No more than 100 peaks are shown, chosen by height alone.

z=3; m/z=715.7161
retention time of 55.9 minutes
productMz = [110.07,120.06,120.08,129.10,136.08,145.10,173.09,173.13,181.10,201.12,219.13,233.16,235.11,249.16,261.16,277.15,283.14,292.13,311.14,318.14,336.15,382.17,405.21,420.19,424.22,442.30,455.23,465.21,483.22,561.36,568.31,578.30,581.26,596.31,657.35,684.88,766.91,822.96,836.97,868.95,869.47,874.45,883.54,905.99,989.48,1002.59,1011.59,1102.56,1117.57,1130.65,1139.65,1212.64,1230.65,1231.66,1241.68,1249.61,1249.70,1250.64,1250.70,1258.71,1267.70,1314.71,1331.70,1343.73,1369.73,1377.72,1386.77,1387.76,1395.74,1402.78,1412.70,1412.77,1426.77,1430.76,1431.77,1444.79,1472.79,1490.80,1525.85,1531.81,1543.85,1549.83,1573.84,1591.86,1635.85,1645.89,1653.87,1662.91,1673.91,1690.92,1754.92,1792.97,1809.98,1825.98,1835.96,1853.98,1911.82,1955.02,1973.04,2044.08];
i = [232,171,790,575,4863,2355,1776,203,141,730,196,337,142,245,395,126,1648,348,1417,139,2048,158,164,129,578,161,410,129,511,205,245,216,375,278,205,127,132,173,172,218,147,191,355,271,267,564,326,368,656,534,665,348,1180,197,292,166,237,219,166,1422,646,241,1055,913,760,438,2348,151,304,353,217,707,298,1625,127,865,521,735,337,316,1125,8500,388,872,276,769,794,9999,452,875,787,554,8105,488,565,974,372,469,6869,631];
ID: TAYFLYQQQGRLDKLTVT 99%
Monoisotopic mass: 2144.1266 Da | Error: -0.1 ppm | Intensity explained: 71% | Bonds covered: 12 of 17 | Neutral mass: 2144.126 Da | Order not shown by the fragments: G10-D13, K14-T16
Peak assignments: y14 = 1662.91, y13 = 1549.83, y15 = 1809.98, y16 = 1973.04, imm. Y = 136.08, a2 = 145.10, y12 = 1386.77, b3 = 336.15, b2 = 173.09, internal YF-CO = 283.14, y11 = 1258.71, internal YF = 311.14, imm. F = 120.08, y14-NH3 = 1645.89, y12-NH3 = 1369.73, y2-H2O = 201.12, y17 = 2044.08, internal YFL = 424.22, y9 = 1002.59, y10 = 1130.65, b4 = 483.22, y16-H2O = 1955.02, a4 = 455.23, internal FL = 261.16, internal YQ = 292.13, internal FL-CO = 233.16, y13-H2O = 1531.81, y11-NH3 = 1241.68, b5 = 596.31, a5 = 568.31, internal LY-CO = 249.16, b5-H2O = 578.30, y5 = 561.36, y2 = 219.13, y14-H2O^2 = 822.96, y1 = 120.06, internal LYQ = 405.21, internal KLTV = 442.30, internal AYF = 382.17, internal AY = 235.11, b3-H2O = 318.14, y13-NH3^2 = 766.91, internal YQQ = 420.19, b4-H2O = 465.21, y12-H2O^2 = 684.88, internal LY = 277.15

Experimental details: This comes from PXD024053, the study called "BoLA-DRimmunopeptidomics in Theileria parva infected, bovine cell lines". This one is from Bos taurus. The peptides under study were measured in the absence of a protease digestion step.